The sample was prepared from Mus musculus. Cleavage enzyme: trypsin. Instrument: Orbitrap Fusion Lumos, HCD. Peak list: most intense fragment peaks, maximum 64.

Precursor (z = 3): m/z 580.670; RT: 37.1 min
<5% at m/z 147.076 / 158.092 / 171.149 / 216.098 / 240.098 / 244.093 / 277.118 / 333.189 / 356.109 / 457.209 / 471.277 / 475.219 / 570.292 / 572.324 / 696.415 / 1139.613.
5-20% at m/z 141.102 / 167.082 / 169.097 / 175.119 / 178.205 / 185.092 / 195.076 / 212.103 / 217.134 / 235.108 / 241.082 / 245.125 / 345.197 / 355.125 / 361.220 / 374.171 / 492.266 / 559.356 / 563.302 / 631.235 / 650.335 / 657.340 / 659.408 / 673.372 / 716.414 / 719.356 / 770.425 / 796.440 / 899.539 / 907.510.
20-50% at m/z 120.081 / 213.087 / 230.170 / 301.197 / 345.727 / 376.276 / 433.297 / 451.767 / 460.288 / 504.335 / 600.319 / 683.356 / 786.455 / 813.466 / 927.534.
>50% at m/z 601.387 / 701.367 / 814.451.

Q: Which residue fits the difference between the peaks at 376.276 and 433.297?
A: The two peaks differ by 57.021; this matches glycine (G), residue mass 57.021.

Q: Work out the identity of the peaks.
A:
141.102: internal PA-CO
169.097: internal PA
185.092: internal PD-CO
213.087: internal PD
230.170: whole tag
301.197: y4++
376.276: y1
433.297: y2
471.277: b3
504.335: y3
572.324: a4
600.319: b4
601.387: y4
673.372: a5
683.356: b5-H2O
701.367: b5
716.414: y5
786.455: a6
796.440: b6-H2O
813.466: y6
814.451: b6
899.539: a7
927.534: b7
1139.613: b9

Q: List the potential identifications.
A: (tmt)-PGSETIIPDPAGK(tmt) [firm, 99%]

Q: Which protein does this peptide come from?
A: Peroxiredoxin-4 (Prdx4, O08807), residues 254 to 266.

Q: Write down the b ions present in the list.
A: b3, b4, b5, b6, b7 and b9.

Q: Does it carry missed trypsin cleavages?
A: None present.